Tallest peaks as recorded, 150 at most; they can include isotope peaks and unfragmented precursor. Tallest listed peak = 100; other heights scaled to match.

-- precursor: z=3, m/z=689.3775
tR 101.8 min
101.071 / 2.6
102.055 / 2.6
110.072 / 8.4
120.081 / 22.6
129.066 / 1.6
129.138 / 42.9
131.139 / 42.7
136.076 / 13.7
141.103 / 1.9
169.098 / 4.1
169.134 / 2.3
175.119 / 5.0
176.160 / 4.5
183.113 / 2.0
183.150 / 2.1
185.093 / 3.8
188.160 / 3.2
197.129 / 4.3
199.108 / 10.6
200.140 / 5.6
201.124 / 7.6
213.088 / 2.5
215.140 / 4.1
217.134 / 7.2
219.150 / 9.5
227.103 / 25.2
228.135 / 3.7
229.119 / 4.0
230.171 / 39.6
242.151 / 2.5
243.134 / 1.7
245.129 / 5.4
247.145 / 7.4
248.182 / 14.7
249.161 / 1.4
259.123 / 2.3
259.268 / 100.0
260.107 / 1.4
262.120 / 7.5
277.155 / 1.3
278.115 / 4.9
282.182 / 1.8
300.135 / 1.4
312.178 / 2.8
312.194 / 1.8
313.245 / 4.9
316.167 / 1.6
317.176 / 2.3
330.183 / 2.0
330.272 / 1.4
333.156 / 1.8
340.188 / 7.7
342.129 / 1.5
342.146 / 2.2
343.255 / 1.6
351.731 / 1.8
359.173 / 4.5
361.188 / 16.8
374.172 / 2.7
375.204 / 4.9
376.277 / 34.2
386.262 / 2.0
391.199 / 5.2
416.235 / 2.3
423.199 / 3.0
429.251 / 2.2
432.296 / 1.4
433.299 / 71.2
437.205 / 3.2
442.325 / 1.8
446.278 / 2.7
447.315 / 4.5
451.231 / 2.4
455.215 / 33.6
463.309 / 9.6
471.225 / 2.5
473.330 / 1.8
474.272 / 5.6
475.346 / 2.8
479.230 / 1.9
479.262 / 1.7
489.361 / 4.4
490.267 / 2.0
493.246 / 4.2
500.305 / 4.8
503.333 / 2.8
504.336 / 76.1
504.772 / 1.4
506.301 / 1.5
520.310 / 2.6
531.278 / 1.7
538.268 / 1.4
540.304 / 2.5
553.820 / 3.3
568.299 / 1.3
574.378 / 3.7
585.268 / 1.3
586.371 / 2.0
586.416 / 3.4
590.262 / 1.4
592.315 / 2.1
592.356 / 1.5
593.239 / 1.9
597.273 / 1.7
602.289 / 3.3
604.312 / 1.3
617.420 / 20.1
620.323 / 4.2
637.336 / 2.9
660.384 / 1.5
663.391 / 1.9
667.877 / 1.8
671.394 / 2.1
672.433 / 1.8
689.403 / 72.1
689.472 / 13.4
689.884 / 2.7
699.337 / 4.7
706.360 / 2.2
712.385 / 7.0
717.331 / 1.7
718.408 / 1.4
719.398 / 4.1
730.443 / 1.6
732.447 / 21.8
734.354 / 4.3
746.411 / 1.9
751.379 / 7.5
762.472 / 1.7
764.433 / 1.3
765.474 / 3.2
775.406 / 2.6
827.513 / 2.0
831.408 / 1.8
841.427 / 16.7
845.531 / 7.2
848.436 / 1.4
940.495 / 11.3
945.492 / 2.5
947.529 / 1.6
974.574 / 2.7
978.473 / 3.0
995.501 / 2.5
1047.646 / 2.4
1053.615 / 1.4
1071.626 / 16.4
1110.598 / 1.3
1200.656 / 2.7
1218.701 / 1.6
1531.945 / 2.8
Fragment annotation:
  376.277 y1 +K[TMT6plex]
  433.299 y2 +G
  504.336 y3 +A
  617.420 y4 +I
  732.447 y5 +D
  845.531 y6 +I
  974.574 y7 +E
  1071.626 y8 +P
  1218.701 y9 +F
  247.145 b2 +VF
  361.188 b3 +N
  474.272 b4 +L
  637.336 b5 +Y
  751.379 b6 +N
  848.436 b7 +P
  995.501 b8 +F
  1053.615 y8-H2O
  734.354 b6-NH3
  831.408 b7-NH3
  978.473 b8-NH3
  219.150 a2
  446.278 a4
  101.071 internal-AG-CO
  129.066 internal-AG
  199.108 internal-PE-CO
  200.140 internal-NL-CO
  201.124 internal-ID-CO
  215.140 internal-EI-CO
  217.134 internal-PF-CO
  227.103 internal-PE
  228.135 internal-NL
  229.119 internal-ID
  242.151 internal-IAG
  243.134 internal-EI
  245.129 internal-PF
  249.161 internal-LY-CO
  262.120 internal-FN
  277.155 internal-LY
  278.115 internal-YN
  340.188 internal-PEI
  359.173 internal-NPF
  374.172 internal-FPE
  375.204 internal-FNL
  391.199 internal-NLY
  455.215 internal-PEID
  471.225 internal-PFPE
  538.268 internal-FNLY
  568.299 internal-PEIDI
  699.337 internal-PFPEID
  102.055 Imm-E
  120.081 Imm-F
  136.076 Imm-Y
  230.171 whole tag
  129.138 tag reporter
  131.139 tag reporter
Shortlist: {"VFNLYNPFPEIDIAGK[TMT6plex]": "99%"}
Modifications: a TMT 6/10/11-plex tag on K16
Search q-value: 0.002
Source protein: Spore germination lipase LipC (lipC, P42969)
Position in protein: 133-148
Neutral mass: 2065.111 Da

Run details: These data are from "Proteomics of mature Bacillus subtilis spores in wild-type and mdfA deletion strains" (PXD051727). Sampled organism(s): Bacillus subtilis PY79. The sample: strain: PY79; material: mature spores; extract: high pH reversed-phase peptide fraction; fraction: 5. The enzyme used for digestion was trypsin. Analysis was carried out on Orbitrap Fusion.